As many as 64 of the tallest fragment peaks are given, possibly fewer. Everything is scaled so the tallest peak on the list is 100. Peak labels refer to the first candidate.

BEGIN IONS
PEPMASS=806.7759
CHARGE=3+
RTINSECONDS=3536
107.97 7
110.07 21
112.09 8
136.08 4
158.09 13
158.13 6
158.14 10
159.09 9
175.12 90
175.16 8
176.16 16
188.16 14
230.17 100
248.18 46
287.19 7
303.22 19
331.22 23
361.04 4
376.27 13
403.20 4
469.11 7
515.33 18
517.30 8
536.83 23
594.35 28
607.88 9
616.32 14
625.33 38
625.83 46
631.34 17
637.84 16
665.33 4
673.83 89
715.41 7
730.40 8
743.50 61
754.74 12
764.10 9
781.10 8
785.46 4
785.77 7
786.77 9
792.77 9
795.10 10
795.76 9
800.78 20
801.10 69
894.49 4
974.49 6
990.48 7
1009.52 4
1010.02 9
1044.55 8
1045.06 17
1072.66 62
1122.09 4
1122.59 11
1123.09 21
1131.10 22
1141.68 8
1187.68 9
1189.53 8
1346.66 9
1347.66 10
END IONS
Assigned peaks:
intact tag: 230.17
y1: 175.12
b10^2+: 673.83
p-NH3^3+: 801.10
y7: 1072.66
y8^2+: 594.35
b1: 331.22
y7^2+: 536.83
p-H2O^3+: 800.78
a1: 303.22
y4: 515.33
b3: 631.34
y16^2+ isotope: 1045.06
b9^2+: 616.32
y1-NH3: 158.09
b10 isotope: 1347.66
y8: 1187.68
b14^2+ isotope: 1010.02
imm W: 159.09
b10: 1346.66
y16^2+: 1044.55
b4: 730.40
b2: 517.30
imm R-NH3: 112.09
y6: 715.41
b10-NH3^2+: 665.33
y14^2+: 894.49
b14^2+: 1009.52
Interpretation: (tmt)-TWNVGSSNRN(deam)K(tmt)AENLLR
ID confidence: 99%
PTMs: a TMT 6/10/11-plex tag on the N-terminus, deamidation on N10 and a TMT 6/10/11-plex tag on K11
Formula: C98[13C]8H174N30[15N]2O32
Matched intensity: 58%
Bonds covered: 10 of 16
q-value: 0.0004
From protein: Phosphatidylinositol 3-kinase regulatory subunit alpha (Pik3r1, P26450)
Neutral mass: 2417.306 Da
Stretches of unproven order: G5-R9, A12-E13

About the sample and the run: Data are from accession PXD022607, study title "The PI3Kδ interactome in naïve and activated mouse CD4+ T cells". Organism(s): Mus musculus. Sample details: material: CD4+ T cell blasts; extract: streptavidin affinity purification; mixed: p110δ-AviTag vs control pull-down, unstimulated vs TCR-stimulated. Proteins were cut into peptides with trypsin. Acquisition: HCD on Q Exactive Plus.